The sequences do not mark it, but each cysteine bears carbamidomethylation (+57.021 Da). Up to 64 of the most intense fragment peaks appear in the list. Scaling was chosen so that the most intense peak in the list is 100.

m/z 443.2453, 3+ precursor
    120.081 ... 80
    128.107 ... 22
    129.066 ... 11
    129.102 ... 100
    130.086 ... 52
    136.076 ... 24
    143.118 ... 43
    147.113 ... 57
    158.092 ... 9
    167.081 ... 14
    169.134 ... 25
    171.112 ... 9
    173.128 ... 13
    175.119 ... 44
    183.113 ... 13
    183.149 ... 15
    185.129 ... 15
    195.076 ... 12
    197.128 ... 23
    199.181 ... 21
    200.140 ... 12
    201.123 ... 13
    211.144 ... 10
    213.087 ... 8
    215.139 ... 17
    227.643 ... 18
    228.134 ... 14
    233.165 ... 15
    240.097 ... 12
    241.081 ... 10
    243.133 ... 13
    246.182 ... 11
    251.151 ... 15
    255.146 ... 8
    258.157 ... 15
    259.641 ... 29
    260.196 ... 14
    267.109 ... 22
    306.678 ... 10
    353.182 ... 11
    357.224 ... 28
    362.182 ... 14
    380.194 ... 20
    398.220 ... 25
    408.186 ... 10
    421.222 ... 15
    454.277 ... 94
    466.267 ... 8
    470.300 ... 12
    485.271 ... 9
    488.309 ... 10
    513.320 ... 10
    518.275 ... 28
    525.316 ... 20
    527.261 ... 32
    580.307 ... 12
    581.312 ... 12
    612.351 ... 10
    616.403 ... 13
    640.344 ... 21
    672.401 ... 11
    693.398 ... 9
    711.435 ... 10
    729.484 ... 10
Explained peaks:
ion	m/z
y1 +R	175.119
y3 +VM[+15.9949]	421.222
y4 +P	518.275
y4^2	259.641
b3 +FLH	398.220
b4 +E	527.261
b5 +L	640.344
y1-NH3	158.092
y2-CH4SO	258.157
y3-CH4SO	357.224
y4-CH4SO	454.277
y4-CH4SO^2	227.643
y5-CH4SO	525.316
a2	233.165
a5	612.351
internal LHE-H2O	362.182
internal LHE	380.194
immonium F	120.081
Peptide: FLHELVAPVM[+15.9949]R [0.99]
Modified residues: oxidation on M10
Chemical formula: C61H98N16O15S
Bonds covered: 6 of 10
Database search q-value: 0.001
Order not shown by the fragments: F1-H3, V6-A7, V9-M10

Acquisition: The protease used was trypsin. Recorded on Q Exactive.